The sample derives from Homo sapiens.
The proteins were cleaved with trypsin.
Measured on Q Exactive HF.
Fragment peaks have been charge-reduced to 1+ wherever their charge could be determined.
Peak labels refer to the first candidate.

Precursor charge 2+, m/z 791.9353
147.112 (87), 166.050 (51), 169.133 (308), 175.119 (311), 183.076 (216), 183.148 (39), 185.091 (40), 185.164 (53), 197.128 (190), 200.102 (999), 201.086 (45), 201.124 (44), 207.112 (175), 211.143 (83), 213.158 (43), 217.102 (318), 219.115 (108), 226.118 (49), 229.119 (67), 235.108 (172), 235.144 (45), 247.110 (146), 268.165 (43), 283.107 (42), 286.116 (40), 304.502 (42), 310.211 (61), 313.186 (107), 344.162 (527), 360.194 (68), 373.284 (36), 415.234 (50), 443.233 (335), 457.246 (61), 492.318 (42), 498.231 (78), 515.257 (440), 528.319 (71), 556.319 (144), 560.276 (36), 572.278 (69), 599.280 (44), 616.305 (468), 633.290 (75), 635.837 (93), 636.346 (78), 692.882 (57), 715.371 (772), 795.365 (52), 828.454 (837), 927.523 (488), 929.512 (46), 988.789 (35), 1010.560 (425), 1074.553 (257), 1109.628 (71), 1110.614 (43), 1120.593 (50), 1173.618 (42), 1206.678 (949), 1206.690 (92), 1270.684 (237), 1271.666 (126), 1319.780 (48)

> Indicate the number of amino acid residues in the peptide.
Number of residues: 14.

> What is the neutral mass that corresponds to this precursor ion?
Subtract 1.00728 from the m/z and multiply the result by 2: 1581.856 Da.

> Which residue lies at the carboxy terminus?
Arginine, i.e. R.

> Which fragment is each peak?
175.12,y1 +R
515.26,y4 +PQD
616.31,y5 +T
715.37,y6 +V
828.45,y7 +I
927.52,y8 +V
1074.55,y9 +M[+15.9949]
1173.62,y10 +V
1270.68,y11 +P
635.84,y11 2+
200.10,b2 +AQ
313.19,b3 +L
498.23,y4-NH3
599.28,y5-NH3
1010.56,y9-CH4SO
1109.63,y10-CH4SO
1206.68,y11-CH4SO
183.08,b2-NH3
169.13,PV-CO internal
183.15,LP-CO internal
185.16,VI-CO internal
197.13,PV internal
201.12,VT internal
211.14,LP internal
213.16,VI internal
219.12,VM[+15.9949]-CO internal
226.12,PQ internal
247.11,VM[+15.9949] internal
310.21,LPV internal
344.16,PVM[+15.9949] internal
360.19,M[+15.9949]VI internal
443.23,PVM[+15.9949]V internal
457.25,LPVM[+15.9949] internal

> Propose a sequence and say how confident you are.
AQLPVM[+15.9949]VIVTPQDR
Match confidence: near certain
Alternative assignments: none in contention